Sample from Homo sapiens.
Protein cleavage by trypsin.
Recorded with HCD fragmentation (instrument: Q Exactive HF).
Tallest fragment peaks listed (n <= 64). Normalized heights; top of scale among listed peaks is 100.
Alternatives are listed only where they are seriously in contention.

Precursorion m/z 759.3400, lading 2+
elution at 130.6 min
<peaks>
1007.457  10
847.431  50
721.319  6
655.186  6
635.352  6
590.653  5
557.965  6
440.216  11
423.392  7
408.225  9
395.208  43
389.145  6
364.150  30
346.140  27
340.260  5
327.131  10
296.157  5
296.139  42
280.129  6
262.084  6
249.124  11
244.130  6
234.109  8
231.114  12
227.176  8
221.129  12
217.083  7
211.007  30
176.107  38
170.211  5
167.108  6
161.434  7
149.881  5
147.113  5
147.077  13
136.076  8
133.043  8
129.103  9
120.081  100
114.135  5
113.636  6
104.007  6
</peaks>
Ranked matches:
- FTDFC[Carbamidomethyl]PDNLFNK 99%
Mods: carbamidomethylation on C5; Formula: C69H96N16O21S; Protein match: Syntaxin-binding protein 3 (STXBP3, O00186); Location: 110-121; Neutral mass: 1516.665 Da; Peptide ends: one end was not made by the enzyme
Fragment assignments:
<peaks>
1007.457  10 "y8"
847.431  50 "y7"
721.319  6 "?"
655.186  6 "?"
635.352  6 "y5"
590.653  5 "?"
557.965  6 "?"
440.216  11 "int. PDNL"
423.392  7 "?"
408.225  9 "y3"
395.208  43 "?"
389.145  6 "?"
364.150  30 "b3"
346.140  27 "b3-H2O"
340.260  5 "?"
327.131  10 "int. PDN"
296.157  5 "?"
296.139  42 "?"
280.129  6 "?"
262.084  6 "?"
249.124  11 "b2"
244.130  6 "y2-NH3"
234.109  8 "?"
231.114  12 "b2-H2O"
227.176  8 "?"
221.129  12 "a2"
217.083  7 "int. TD"
211.007  30 "?"
176.107  38 "?"
170.211  5 "?"
167.108  6 "?"
161.434  7 "?"
149.881  5 "?"
147.113  5 "y1"
147.077  13 "?"
136.076  8 "?"
133.043  8 "immonium C(cam)"
129.103  9 "y1-H2O"
120.081  100 "immonium F"
114.135  5 "?"
113.636  6 "?"
104.007  6 "?"
</peaks>